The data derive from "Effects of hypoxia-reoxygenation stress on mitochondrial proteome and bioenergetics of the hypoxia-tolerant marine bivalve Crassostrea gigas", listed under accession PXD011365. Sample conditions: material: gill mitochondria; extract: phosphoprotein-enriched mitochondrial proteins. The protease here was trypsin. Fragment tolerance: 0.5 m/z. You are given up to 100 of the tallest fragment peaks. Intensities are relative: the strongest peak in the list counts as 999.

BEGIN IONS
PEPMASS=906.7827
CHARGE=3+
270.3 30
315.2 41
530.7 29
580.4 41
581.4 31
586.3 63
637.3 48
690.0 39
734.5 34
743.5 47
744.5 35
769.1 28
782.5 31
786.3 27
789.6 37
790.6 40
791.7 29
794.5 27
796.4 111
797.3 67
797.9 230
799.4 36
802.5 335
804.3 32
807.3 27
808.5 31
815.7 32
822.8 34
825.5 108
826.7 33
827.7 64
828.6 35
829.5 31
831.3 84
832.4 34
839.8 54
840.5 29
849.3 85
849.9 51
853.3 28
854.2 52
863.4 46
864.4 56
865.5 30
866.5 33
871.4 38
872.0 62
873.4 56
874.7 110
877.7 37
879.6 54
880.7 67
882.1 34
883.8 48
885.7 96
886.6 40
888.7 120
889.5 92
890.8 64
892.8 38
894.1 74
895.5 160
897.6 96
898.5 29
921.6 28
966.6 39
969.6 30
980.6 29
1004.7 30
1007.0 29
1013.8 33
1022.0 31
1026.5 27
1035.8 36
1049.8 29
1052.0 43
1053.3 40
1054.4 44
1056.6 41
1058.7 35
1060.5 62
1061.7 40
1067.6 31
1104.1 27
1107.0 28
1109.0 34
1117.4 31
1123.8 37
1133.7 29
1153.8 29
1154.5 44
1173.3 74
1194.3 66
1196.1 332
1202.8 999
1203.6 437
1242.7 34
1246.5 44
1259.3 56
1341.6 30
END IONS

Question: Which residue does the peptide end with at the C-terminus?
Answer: Arginine, written R.

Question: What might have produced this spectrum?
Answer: NSLPPIC(+57.02)THNVNEDANDQILNALR [high, 99%]

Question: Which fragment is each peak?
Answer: 315.2 b3; 586.3 y5; 782.5 b7; 796.4 b14^2+; 802.5 y21^3+; 827.7 y7; 828.6 y7 isotope; 888.7 b16^2+; 1056.6 y9; 1202.8 y21^2+; 1242.7 y11

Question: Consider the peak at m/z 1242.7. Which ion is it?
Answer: m/z 1242.7 is assigned as y11, that is, the last 11 residues (DANDQILNALR), charge 1+.

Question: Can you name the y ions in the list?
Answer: y5, y7, y9, y11 and y21.

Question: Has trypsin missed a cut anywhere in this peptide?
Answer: There are none.